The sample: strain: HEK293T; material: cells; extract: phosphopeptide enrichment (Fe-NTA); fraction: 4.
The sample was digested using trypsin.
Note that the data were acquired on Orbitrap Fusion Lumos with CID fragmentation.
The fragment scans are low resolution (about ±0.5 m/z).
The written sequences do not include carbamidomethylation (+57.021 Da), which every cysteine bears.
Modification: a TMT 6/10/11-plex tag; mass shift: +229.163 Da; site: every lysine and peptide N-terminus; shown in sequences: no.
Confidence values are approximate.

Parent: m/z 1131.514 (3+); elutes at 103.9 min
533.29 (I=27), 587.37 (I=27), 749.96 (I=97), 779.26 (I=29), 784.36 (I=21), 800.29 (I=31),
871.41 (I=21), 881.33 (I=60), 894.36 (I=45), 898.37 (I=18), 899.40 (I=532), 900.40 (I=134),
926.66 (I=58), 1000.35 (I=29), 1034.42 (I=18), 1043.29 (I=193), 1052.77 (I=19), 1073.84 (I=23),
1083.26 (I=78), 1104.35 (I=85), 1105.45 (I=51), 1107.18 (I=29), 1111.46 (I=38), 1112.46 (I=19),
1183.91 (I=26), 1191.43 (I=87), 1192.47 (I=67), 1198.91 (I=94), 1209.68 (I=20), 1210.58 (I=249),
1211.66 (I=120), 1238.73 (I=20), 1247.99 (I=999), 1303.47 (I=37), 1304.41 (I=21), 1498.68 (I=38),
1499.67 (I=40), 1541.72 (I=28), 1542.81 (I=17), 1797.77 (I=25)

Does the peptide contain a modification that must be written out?
Yes, the following: phosphorylation on S15.

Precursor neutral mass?
First m/z − 1.00728, then × 3: 3391.520 Da.

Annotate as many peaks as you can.
533.29 y(4); 779.26 y(6); 894.36 y(7); 1104.35 y(9); 1191.43 y(10); 1498.68 y(13); 749.96 y(13)^2; 926.66 y(16)^2; 1000.35 y(17)^2; 1043.29 y(18)^2; 1198.91 y(21)^2; 800.29 b(5); 899.40 b(6); 1111.46 b(8); 1210.58 b(9); 1541.72 b(12); 784.36 y(14)-98^2; 881.33 b(6)-18; 871.41 a(6); 1247.99 y(22)^2 or y(23)-98^2; 900.40 b(6) 13C; 1105.45 y(9) 13C; 1112.46 b(8) 13C; 1211.66 b(9) 13C; 1499.67 y(13) 13C; 1542.81 b(12) 13C

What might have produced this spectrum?
DEPQTVPDVPSFGES[Phospho]PPLSPIDMDTQER (prob. 98%)

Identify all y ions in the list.
y4, y6, y7, y9, y10, y13, y16, y17, y18 and y21.

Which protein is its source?
Transcription factor JunD (JUND, P17535), residues 241 to 268.

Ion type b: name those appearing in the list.
b5, b6, b8, b9 and b12.

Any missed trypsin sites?
Zero missed sites.